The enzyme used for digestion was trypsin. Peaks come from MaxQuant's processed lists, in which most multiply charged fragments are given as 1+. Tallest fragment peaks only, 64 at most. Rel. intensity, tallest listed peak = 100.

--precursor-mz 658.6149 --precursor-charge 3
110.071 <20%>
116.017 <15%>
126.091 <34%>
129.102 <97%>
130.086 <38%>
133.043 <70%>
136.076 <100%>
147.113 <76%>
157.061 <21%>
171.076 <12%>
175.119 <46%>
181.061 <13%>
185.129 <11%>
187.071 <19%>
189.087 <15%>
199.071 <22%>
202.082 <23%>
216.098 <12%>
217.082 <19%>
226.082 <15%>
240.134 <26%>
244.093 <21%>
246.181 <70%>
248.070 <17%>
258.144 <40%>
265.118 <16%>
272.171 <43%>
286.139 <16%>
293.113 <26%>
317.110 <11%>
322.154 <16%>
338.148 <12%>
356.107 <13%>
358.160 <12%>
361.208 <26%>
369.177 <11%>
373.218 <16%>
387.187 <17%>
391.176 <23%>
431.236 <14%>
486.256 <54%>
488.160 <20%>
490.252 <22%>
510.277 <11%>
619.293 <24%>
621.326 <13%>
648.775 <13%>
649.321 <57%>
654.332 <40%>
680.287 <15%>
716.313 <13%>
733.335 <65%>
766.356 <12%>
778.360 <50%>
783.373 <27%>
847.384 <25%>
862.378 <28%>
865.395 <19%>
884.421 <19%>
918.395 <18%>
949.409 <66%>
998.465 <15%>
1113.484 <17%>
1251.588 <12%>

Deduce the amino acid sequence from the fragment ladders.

The precursor sits at m/z 658.6149 with charge 3+, so the neutral mass is 1972.823 Da.

y ladder, starting at 19.018 for water plus a proton, read from the C-terminus:
y1 147.113: +128.095 = K
y2 246.181: +99.068 = V
y3 361.208: +115.027 = D
y4 490.252: +129.044 = E
y5 619.293: +129.041 = E
y6 733.335: +114.042 = N
y7 862.378: +129.043 = E
y8 949.409: +87.031 = S
What remains between the final y ion and the whole peptide (MH+)? 1024.42 = residues left unassigned

Stepping through the b ions from the N-terminus, beginning from a proton (1.007):
b2 258.144: +257.137 = perhaps E + K, or R + T (order unknown)
b3 387.187: +129.043 = E
b4 486.256: +99.069 = V
b5 649.321: +163.065 = Y
b6 778.360: +129.039 = E
b7 865.395: +87.035 = S

Joining the ladders at b 865.395 and y 949.409: 160.03 = C(+57.02)

Sequence with mass gaps: {257.137}EVYESC[Carbamidomethyl]SENEEDVK.

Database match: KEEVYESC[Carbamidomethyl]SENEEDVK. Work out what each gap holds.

- KE: calculated 257.138, observed 257.137
Its calculated mass is 1972.821 Da, and the precursor gives 1972.823.

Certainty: 0.95
Could also be: KEEVYESC[Carbamidomethyl]SENEDEVK - 0.05
Peak identities (best match):
129.102: y1-H2O
130.086: y1-NH3
133.043: imm C(cam)
136.076: imm Y
147.113: y1
189.087: internal-ES-CO
199.071: internal-ES-H2O
216.098: internal-EN-CO
217.082: internal-ES
226.082: internal-EN-H2O
240.134: b2-H2O
244.093: internal-EN
246.181: y2
248.070: internal-SC[Carbamidomethyl]
258.144: b2
265.118: internal-YE-CO
293.113: internal-YE
358.160: internal-EEV
361.208: y3
369.177: b3-H2O
387.187: b3
486.256: b4
488.160: internal-NEED
490.252: y4
619.293: y5
621.326: a5
649.321: b5
716.313: y6-NH3
733.335: y6
778.360: b6
847.384: b7-H2O
862.378: y7
865.395: b7
949.409: y8